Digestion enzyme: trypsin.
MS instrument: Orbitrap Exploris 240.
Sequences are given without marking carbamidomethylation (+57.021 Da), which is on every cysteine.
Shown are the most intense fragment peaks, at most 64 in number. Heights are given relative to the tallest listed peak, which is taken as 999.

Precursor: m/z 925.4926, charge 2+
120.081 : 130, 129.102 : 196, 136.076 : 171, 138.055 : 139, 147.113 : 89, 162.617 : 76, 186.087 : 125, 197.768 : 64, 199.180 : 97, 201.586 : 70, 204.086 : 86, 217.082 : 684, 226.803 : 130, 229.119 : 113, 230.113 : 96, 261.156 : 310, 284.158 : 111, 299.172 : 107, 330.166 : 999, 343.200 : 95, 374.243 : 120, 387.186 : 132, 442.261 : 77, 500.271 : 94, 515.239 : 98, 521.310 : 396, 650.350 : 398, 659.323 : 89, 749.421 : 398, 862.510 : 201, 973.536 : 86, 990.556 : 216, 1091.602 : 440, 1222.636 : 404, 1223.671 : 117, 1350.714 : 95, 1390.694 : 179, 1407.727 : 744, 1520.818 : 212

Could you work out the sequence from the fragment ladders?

In neutral form, the 2+ precursor at m/z 925.4926 has a mass of 1848.971 Da.

The y series is read from the C-terminus and starts from water plus a proton (19.018):
y1 147.113: +128.095 = K
y2 261.156: +114.043 = N
y3 374.243: +113.087 = L/I
y4 521.310: +147.067 = F
y5 650.350: +129.040 = E
y6 749.421: +99.071 = V
y7 862.510: +113.089 = L/I
y8 990.556: +128.046 = Q
y9 1091.602: +101.046 = T
y10 1222.636: +131.034 = M
y11 1350.714: +128.078 = Q
y12 1407.727: +57.013 = G
y13 1520.818: +113.091 = L/I
Whole peptide (MH+) minus the last y ion: 329.16 = a stretch that the mass alone does not identify

b ladder from the N-terminus, baseline proton = 1.007:
b2 217.082: +216.075 = a gap, perhaps D + T, or E + S
b3 330.166: +113.084 = L/I
b5 500.271: +170.105 = a gap, perhaps A + V, or G + L/I

Result: <216.075>LLGQMTQLVEFLNK, incomplete where a mass is shown. L stands for leucine or isoleucine, which have the same mass.

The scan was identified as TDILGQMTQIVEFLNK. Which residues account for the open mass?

TD weighs 216.075, for the gap of 216.075.
The peptide's calculated mass is 1848.966 Da.

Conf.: 0.99
What each peak is:
330.166: b3
1407.727: y12
217.082: b2
1091.602: y9
1222.636: y10
650.350: y5
749.421: y6
521.310: y4
261.156: y2
990.556: y8
1520.818: y13
862.510: y7
129.102: y1-H2O
1390.694: y12-NH3
120.081: Imm-F
186.087: internal GQ
374.243: y3
229.119: internal DI
299.172: internal LGQ
230.113: internal TQ
1350.714: y11
343.200: internal TQI
500.271: b5
147.113: y1
973.536: y8-NH3